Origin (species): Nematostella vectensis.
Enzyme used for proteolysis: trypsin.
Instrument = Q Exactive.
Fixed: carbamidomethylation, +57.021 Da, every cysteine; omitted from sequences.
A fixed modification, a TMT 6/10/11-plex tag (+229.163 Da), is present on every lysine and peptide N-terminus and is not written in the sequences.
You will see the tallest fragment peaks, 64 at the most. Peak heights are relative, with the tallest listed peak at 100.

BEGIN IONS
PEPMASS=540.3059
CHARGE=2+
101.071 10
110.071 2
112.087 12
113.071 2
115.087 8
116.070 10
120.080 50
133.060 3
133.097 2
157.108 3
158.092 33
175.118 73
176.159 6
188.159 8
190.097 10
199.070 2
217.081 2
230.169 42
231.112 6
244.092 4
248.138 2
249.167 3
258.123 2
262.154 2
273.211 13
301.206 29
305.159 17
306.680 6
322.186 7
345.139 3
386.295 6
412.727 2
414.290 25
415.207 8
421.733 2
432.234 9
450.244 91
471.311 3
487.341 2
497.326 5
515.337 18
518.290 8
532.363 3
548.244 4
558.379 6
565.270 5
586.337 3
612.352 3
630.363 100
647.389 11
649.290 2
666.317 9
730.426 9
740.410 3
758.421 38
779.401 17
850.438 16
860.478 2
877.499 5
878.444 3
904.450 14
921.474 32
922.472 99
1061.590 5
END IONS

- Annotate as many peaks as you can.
  175.12,y1
322.19,y2
450.24,y3
565.27,y4
666.32,y5
779.40,y6
301.21,b1
414.29,b2
515.34,b3
630.36,b4
758.42,b5
157.11,y1-H2O
158.09,y1-NH3
305.16,y2-NH3
432.23,y3-H2O
548.24,y4-NH3
649.29,y5-NH3
497.33,b3-H2O
612.35,b4-H2O
740.41,b5-H2O
273.21,a1
386.30,a2
487.34,a3
730.43,a5
199.07,int TD-H2O
217.08,int TD
244.09,int DQ
345.14,int TDQ
101.07,imm Q
112.09,imm R-NH3
120.08,imm F
230.17,cleaved tag

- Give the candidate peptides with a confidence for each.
  ALTDQFR 99%

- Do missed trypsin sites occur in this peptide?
  None were missed.